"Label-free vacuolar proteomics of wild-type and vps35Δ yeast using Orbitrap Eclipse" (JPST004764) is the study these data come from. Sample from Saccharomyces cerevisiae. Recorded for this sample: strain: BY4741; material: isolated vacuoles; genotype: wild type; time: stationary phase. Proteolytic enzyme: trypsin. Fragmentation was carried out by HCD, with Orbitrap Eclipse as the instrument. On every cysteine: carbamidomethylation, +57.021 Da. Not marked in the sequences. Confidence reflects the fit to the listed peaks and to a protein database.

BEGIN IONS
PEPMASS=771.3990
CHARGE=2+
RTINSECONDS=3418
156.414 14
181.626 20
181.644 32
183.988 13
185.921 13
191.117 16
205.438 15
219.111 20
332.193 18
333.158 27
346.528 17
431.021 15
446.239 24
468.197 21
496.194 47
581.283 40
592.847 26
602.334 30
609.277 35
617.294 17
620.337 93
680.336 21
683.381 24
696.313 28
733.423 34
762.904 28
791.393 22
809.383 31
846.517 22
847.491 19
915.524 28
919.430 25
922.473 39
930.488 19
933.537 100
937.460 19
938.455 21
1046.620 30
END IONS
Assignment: GWDHLSLLPTFGAK 0.75 / something unlisted 0.25
Ions assigned:
- y9, 933.537
- y6, 620.337
- b4, 496.194
- a5, 581.283
- b8, 922.473
- b5, 609.277
- y7, 733.423
- b7, 809.383
- y6-18, 602.334
- y10, 1046.620
- b6, 696.313
- y9-18, 915.524
- p-17^2, 762.904
- b7-18, 791.393
- y8, 846.517
- a4, 468.197